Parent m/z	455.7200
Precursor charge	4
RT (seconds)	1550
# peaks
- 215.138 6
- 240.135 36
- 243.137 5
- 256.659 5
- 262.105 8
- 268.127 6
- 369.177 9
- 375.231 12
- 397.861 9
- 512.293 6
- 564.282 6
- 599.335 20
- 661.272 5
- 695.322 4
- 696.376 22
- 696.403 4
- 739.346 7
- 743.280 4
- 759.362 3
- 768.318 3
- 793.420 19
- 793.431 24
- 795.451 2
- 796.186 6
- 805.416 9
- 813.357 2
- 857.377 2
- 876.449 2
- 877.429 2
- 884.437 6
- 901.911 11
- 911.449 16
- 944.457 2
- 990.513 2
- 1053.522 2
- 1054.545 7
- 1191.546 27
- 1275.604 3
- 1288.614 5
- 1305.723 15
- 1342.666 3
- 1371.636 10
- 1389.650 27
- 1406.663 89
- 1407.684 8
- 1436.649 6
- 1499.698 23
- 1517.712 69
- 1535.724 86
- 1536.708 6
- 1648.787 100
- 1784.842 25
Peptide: GNIETNHNM(ox)PPSHISR
Confidence: 0.99
Other possibilities: none in contention
Elemental formula: C74H118N26O26S
Monoisotopic mass: 1818.8431 Da
Share of listed intensity explained: 64%
Cleavages seen: 9 of 15
Observed mass: 1818.851 Da
Order taken from the database: G1-N2, T5-N6, H7-M9, I14-R16
What each peak is: y3+ (375.231), y4+ (512.293), y5+ (599.335), y6+ (696.376), y7+ (793.431), y10+ (1191.546), y10+++ (397.861), y12+ (1406.663), y13+ (1535.724), y14+ (1648.787), y9-CH4SO+ (990.513), y12-CH4SO+ (1342.666), y12-NH3+ (1389.650), y12-NH3++ (695.322), y13-H2O+ (1517.712), y13-H2O++ (759.362), b3-NH3+ (268.127)

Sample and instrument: Material from Xenopus laevis was analysed. Recorded for this sample: material: chromatin immunoprecipitate from sperm nuclei replicated in egg extract; extract: formaldehyde cross-linked chromatin immunoprecipitation, in-gel tryptic digest. Enzyme: trypsin. Measurements were performed with TripleTOF 4600 as the instrument.